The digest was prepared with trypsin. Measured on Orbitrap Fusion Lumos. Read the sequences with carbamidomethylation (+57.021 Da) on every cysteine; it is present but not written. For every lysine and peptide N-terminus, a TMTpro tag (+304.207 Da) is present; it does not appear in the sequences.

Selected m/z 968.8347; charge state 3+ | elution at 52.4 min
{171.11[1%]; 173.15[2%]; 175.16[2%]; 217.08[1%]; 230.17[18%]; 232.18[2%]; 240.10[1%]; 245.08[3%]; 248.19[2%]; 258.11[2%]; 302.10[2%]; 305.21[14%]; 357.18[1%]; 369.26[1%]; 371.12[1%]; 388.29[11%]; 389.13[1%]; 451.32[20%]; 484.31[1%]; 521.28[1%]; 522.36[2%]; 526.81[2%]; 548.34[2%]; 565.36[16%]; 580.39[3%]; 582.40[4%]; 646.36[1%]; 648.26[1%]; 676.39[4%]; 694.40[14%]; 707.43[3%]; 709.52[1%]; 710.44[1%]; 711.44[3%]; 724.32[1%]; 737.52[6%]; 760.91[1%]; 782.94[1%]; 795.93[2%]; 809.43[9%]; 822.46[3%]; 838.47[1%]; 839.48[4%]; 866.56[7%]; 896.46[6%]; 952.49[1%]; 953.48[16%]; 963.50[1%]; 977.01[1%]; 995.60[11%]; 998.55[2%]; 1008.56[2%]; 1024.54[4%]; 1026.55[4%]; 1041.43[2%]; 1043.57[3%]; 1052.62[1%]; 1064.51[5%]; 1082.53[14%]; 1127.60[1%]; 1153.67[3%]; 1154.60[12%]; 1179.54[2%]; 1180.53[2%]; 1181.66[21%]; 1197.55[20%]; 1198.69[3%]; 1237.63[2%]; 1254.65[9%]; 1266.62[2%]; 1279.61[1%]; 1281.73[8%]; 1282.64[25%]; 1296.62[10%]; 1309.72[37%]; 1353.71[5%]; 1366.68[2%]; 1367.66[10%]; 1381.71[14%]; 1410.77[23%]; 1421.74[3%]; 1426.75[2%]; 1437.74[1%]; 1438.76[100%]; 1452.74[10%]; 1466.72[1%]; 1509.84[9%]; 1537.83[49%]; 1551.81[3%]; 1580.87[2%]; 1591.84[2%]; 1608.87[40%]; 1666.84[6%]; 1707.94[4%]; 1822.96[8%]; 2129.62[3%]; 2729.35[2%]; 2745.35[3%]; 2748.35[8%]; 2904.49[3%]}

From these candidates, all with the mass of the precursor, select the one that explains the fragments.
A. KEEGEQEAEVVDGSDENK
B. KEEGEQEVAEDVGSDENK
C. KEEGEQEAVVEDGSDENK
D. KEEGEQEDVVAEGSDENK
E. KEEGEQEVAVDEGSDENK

It's E: KEEGEQEVAVDEGSDENK.

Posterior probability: 0.99
Fragment annotation: 171.11 -> internal-VA, 217.08 -> internal-DE-CO, 240.10 -> internal-EQ-H2O, 245.08 -> internal-DE, 258.11 -> internal-EQ, 302.10 -> internal-DEG, 305.21 -> intact tag, 357.18 -> internal-QEV, 369.26 -> b1++, 389.13 -> internal-DEGS, 451.32 -> y1, 526.81 -> b4++, 548.34 -> y2-NH3, 565.36 -> y2, 646.36 -> b6-H2O++, 676.39 -> y3-H2O, 694.40 -> y3, 709.52 -> a1, 737.52 -> b1, 760.91 -> b8-NH3++, 795.93 -> b9-H2O++, 809.43 -> y4, 866.56 -> b2, 896.46 -> y5, 953.48 -> y6, 995.60 -> b3, 1052.62 -> b4, 1064.51 -> y7-H2O, 1082.53 -> y7, 1153.67 -> a5, 1179.54 -> y8-H2O, 1180.53 -> y8-NH3, 1181.66 -> b5, 1197.55 -> y8, 1281.73 -> a6, 1296.62 -> y9, 1309.72 -> b6, 1367.66 -> y10, 1410.77 -> a7, 1421.74 -> b7-NH3, 1438.76 -> b7, 1452.74 -> precursor++, 1466.72 -> y11, 1509.84 -> a8, 1537.83 -> b8, 1580.87 -> a9, 1591.84 -> b9-NH3, 1608.87 -> b9, 1707.94 -> b10, 1822.96 -> b11, 2904.49 -> precursor